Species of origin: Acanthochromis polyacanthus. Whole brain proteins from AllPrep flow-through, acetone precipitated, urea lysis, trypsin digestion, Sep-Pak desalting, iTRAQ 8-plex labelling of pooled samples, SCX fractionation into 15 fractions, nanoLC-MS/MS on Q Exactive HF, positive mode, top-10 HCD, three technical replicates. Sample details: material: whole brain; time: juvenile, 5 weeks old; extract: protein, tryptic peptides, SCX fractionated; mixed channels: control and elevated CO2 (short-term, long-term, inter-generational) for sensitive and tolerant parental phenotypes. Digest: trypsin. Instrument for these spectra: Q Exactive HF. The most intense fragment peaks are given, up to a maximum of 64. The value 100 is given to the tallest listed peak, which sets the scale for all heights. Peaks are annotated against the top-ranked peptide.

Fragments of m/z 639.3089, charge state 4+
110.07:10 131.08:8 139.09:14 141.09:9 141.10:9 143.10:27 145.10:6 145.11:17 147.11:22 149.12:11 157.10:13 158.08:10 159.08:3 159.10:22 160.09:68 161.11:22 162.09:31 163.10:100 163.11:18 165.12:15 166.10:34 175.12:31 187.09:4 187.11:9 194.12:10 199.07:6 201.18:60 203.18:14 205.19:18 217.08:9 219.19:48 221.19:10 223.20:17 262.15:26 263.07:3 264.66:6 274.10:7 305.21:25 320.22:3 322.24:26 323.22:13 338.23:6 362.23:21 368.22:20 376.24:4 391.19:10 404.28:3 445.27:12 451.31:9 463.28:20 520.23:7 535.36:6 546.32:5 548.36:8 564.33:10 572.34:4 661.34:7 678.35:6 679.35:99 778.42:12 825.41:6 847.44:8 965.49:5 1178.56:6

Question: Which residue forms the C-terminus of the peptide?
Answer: Arginine, symbol R.

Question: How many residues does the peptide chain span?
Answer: Its length is 17 residues.

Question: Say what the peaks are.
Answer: 679.35 b4+, 175.12 y1+, 262.15 y2+, 305.21 whole tag, 362.23 b1+, 463.28 b2+, 445.27 b2-H2O+, 778.42 b5+, 391.19 y3+, 564.33 b3+, 847.44 b6-H2O+, 661.34 b4-H2O+, 274.10 int. SAD, 520.23 y4+, 546.32 b3-H2O+, 187.09 y3-H2O++

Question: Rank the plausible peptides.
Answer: [+304.2054]-GTTDVSADM[+15.9949]QEM[+15.9949]K[+304.2054]EESR
Estimated probability: 0.99
Close rivals: none found

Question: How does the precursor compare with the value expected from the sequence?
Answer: Calculated m/z: 639.3110; error: -3.3 ppm.

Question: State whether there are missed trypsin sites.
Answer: 1; cleavage was missed after K13.